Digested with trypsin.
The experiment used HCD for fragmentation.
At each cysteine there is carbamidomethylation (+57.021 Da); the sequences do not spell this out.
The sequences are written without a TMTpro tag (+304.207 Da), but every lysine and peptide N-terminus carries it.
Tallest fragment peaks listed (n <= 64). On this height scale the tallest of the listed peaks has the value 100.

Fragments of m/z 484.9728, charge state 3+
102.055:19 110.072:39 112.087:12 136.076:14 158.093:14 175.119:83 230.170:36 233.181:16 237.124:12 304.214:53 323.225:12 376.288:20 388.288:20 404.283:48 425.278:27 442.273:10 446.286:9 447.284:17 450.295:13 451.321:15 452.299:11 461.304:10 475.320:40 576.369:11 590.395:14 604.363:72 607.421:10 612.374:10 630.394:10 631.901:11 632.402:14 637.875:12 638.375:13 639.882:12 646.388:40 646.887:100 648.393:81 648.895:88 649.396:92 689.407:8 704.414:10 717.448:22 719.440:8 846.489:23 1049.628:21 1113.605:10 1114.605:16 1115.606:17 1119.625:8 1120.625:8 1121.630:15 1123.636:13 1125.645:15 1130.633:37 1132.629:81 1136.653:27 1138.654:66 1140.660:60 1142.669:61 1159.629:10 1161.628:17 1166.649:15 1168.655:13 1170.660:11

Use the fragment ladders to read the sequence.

Precursor neutral mass is 1451.897 Da (m/z 484.9728, charge state 3+).

y ions in order from the C-terminus, measured from water plus a proton (19.018):
y1 175.119: +156.101 = R
y2 607.421: +432.302 = K(+304.21)
y(n) 1049.628: +442.207 = an unread stretch
Gap between the last y ion and the whole peptide (MH+): 403.28 = V with the terminal +304.21

Take a proton (1.007) as the start and read the b series from the N-terminus:
b1 404.283: +403.276 = V with the terminal +304.21
b2 475.320: +71.037 = A
b3 604.363: +129.043 = E
b4 717.448: +113.085 = L/I
b5 846.489: +129.041 = E
Beyond the last b ion, up to the whole peptide (MH+, less water): 588.40 = a gap (could be K(+304.21) + R, in either order)

The peptide matched here is VAELEKR; its mass is calculated as 1451.896 Da. Telling L from I takes more than these masses.

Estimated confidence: near certain, 99%
Ions assigned: 175.119 [y(1)], 607.421 [y(2)], 304.214 [y(2) 2+], 425.278 [y(4) 2+], 1049.628 [y(6)], 404.283 [b(1)], 475.320 [b(2)], 604.363 [b(3)], 717.448 [b(4)], 846.489 [b(5)], 158.093 [y(1)-NH3], 590.395 [y(2)-NH3], 719.440 [y(3)-NH3], 376.288 [a(1)], 576.369 [a(3)], 102.055 [imm(E)], 112.087 [imm(R-NH3)]